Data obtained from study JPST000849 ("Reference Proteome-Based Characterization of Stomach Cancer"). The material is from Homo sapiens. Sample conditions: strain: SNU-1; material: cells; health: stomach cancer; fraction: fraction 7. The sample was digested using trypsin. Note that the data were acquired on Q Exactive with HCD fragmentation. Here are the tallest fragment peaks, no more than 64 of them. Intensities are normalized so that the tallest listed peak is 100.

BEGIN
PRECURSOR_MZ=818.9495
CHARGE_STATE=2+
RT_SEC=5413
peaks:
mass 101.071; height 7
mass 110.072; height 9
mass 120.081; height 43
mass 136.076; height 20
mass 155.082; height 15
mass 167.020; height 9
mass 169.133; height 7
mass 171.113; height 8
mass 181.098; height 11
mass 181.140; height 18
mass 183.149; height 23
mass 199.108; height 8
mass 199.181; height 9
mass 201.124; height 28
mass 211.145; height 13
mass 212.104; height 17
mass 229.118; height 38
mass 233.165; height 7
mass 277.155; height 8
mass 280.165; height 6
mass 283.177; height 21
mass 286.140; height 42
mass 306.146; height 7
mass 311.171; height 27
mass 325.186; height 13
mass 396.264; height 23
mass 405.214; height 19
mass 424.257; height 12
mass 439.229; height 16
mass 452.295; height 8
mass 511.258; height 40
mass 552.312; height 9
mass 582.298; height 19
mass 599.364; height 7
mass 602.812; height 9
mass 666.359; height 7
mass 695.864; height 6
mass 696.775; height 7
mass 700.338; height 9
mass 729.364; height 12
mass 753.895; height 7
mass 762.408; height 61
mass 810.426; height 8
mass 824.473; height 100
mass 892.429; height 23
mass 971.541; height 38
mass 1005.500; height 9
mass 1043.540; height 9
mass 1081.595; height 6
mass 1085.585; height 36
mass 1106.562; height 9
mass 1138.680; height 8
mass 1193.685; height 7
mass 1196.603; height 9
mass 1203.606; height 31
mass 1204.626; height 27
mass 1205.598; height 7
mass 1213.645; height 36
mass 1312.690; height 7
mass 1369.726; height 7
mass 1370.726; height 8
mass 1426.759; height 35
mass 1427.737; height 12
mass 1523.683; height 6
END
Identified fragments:
181.140 y1
452.295 y4
599.364 y5
824.473 y7
971.541 y8
1085.585 y9
1213.645 y10
1369.726 y12
1426.759 y13
762.408 y14 2+
211.145 b2
325.186 b4
424.257 b5
552.312 b6
666.359 b7
753.895 y14-NH3 2+
183.149 a2
396.264 a5
155.082 internal PG
212.104 internal PGG
306.146 internal FSA
311.171 internal PGGV
439.229 internal PGGVQ
101.071 Q immonium
120.081 F immonium
1370.726 y12 isotope
Shortlist:
  LPGGVQNFPQFSALR[+6.0201], probability 0.99
Mods: a heavy SILAC label on R15
Calculated mass: 1635.8829 Da
Cleavages seen: 11 of 14
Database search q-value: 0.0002
Protein: E3 ubiquitin-protein ligase HUWE1 (HUWE1, Q7Z6Z7)
Residues: 1226-1240
Protein's organism: Homo sapiens